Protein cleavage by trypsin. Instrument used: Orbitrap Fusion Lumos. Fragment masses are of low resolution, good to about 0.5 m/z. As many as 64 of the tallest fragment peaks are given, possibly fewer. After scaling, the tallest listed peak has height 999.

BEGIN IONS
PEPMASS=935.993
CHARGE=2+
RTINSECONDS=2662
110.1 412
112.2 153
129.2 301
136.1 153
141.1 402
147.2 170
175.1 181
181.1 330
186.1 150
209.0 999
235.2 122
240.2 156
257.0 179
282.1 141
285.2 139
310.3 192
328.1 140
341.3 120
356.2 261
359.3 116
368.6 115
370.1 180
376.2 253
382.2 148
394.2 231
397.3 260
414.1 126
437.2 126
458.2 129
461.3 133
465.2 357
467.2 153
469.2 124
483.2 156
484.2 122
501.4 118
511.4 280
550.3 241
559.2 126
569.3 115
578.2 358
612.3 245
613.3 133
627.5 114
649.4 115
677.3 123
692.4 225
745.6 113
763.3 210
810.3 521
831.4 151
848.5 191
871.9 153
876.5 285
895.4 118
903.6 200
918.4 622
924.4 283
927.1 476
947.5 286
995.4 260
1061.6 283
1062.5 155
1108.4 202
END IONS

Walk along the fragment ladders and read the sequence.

The 2+ precursor ion, m/z 935.993, has neutral mass 1869.971 Da.

Stepping through the y ions from the C-terminus, beginning from water plus a proton (19.018):
y1 147.2: +128.2 = K/Q
y2 310.3: +163.1 = Y
y3 397.3: +87.0 = S
y5 612.3: +215.0 = a mass that would fit K/Q + S, or N + T
y7 810.3: +198.0 = a mass that would fit P + T, or V + V
y8 924.4: +114.1 = N
y9 995.4: +71.0 = A
y10 1108.4: +113.0 = L/I
Mass difference, last y ion to MH+: 762.6 = a gap (residues unknown)

The b ladder begins at 1.007 (a proton) and is read from the N-terminus:
b2 209.0: +208.0 = a mass that would fit A + H
b3 394.2: +185.2 = K(+57.02)
b4 465.2: +71.0 = A
b5 578.2: +113.0 = L/I
b6 692.4: +114.2 = N
b7 763.3: +70.9 = A
b8 876.5: +113.2 = L/I
b9 947.5: +71.0 = A
b10 1061.6: +114.1 = N

Sequence with mass gaps: {208.0}K[+57.0215]ALNALAN{198.0}{215.0}SY(K/Q). Read L as L or I.

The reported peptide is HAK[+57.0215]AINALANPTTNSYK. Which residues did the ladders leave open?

HA accounts for the 208.0 gap (calc. 208.096).
PT accounts for the 198.0 gap (calc. 198.100).
TN accounts for the 215.0 gap (calc. 215.091).
Whole peptide: calculated 1869.970 Da, measured 1869.971.

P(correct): 90%
Fragment annotation:
ion	m/z
y1	147.2
y2	310.3
y3	397.3
y5	612.3
y7	810.3
y8	924.4
y9	995.4
y10	1108.4
b2	209.0
b3	394.2
b4	465.2
b5	578.2
b6	692.4
b7	763.3
b8	876.5
b9	947.5
b10	1061.6
y1-H2O	129.2
b3-H2O	376.2
a2	181.1
a4	437.2
a5	550.3
a8	848.5
p-H2O 2+	927.1
imm(Y)	136.1
b10 13C	1062.5